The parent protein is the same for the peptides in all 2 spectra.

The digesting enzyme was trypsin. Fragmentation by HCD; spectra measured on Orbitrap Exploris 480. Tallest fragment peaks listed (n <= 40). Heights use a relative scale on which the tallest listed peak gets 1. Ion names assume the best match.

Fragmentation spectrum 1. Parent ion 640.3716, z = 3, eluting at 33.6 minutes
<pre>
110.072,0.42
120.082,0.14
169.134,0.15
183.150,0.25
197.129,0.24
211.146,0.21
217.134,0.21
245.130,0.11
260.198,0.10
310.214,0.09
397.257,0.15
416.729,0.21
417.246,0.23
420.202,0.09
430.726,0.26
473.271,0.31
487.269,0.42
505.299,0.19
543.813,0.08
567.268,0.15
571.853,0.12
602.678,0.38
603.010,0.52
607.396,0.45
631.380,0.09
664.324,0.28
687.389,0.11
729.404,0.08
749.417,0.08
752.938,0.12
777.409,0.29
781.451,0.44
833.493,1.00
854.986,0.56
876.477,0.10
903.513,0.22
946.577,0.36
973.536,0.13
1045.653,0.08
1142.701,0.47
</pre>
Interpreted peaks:
ion	m/z
y(2)	260.198
y(3)	397.257
y(5)	607.396
y(7)	833.493
y(7)^2	417.246
y(8)	946.577
y(9)	1045.653
y(10)	1142.701
y(10)^2	571.853
y(13)^2	752.938
y(14)^2	781.451
y(15)^2	854.986
y(16)^2	903.513
y(16)^3	602.678
b(2)	211.146
b(7)	777.409
b(9)	973.536
b(9)^2	487.269
b(10)^2	543.813
y(11)-18^2	631.380
a(2)	183.150
a(7)	749.417
internal PV-28	169.134
internal PV	197.129
internal PF-28	217.134
internal PF	245.130
internal PVL	310.214
internal GPQH	420.202
internal PFGPQH	664.324
internal PEPLHL	687.389
immonium H	110.072
immonium F	120.082
y(16)^3 isotope	603.010
Candidate: LPFGPQHPVLPEPLHLK (almost certain)

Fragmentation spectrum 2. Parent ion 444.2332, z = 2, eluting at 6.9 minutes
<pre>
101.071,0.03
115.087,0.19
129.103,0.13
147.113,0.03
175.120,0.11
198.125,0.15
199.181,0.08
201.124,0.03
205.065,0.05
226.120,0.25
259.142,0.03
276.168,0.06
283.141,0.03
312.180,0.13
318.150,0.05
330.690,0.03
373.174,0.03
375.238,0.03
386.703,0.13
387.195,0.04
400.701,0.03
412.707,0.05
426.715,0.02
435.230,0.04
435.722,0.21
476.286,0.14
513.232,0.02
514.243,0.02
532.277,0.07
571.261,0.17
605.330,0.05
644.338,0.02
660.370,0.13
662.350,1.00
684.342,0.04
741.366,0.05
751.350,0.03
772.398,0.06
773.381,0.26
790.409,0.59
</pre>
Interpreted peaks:
ion	m/z
y(1)	175.120
y(2)	276.168
y(3)	375.238
y(4)	476.286
y(5)	605.330
y(6)	662.350
y(7)	790.409
b(2)	226.120
b(3)	283.141
b(5)	513.232
y(2)-17	259.142
y(6)-18	644.338
y(7)-18	772.398
y(7)-17	773.381
y(7)-18^2	386.703
y(7)-17^2	387.195
a(2)	198.125
prec-18^2	435.230
prec-17^2	435.722
internal TV	201.124
immonium Q	101.071
Candidate: PQGETVTR (almost certain)

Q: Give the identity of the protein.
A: NADH-quinone oxidoreductase subunit D (C3Y92_19015, A0A4P6HQX4, Solidesulfovibrio carbinolicus).

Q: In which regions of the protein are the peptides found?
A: LPFGPQHPVLPEPLHLK (6-22), PQGETVTR (287-294).

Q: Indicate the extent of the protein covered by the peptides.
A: 7%, that is 25 of 358 residues.